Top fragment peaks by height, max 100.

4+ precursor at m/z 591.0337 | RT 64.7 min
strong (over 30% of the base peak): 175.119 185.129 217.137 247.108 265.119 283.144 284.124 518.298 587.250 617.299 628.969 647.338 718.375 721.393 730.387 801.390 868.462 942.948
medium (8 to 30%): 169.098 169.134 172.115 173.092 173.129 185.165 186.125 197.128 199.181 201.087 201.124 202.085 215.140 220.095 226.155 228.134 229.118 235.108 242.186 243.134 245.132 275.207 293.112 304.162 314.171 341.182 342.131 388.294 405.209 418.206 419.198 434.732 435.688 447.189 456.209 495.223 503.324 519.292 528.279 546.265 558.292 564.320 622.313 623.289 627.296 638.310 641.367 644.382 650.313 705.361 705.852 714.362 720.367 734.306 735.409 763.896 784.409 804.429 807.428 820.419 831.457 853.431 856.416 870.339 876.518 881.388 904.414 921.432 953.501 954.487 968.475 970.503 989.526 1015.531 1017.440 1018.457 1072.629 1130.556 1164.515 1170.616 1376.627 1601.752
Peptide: AIEYPADPKDMDFFMSDLKK - 99%
Modified residues: none; Monoisotopic mass: 2360.1069 Da; Precursor error: -0.5 ppm; Bonds covered: 12 of 19; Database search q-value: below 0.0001; Neutral mass: 2360.106 Da; Order not shown by the fragments: A1-I2, P5-D7, P8-K9, D10-M11, M15-S16
Identified fragments:
y2	275.207
y3	388.294
y4	503.324
y6	721.393
y7	868.462
y7++	434.732
y8	1015.531
y9	1130.556
y11	1376.627
y13++	801.390
y16++	942.948
y16+++	628.969
b2	185.129
b3	314.171
b9-NH3	968.475
int PAD	284.124
int DPK	341.182
int YPAD	447.189
int DPKD	456.209
int PKDMD	587.250

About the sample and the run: The material is from Maribacter sp. MAR_2009_72. Recorded for this sample: strain: MAR_2009_72 (DSM 29384); material: cells; medium: HaHa_100V with 0.3 g/L casamino acids; treatment: galactose; dose: 2 g/L; time: harvest at OD600 0.25. The peptides result from digestion with trypsin. The instrument was Q Exactive HF, and the fragmentation method was HCD.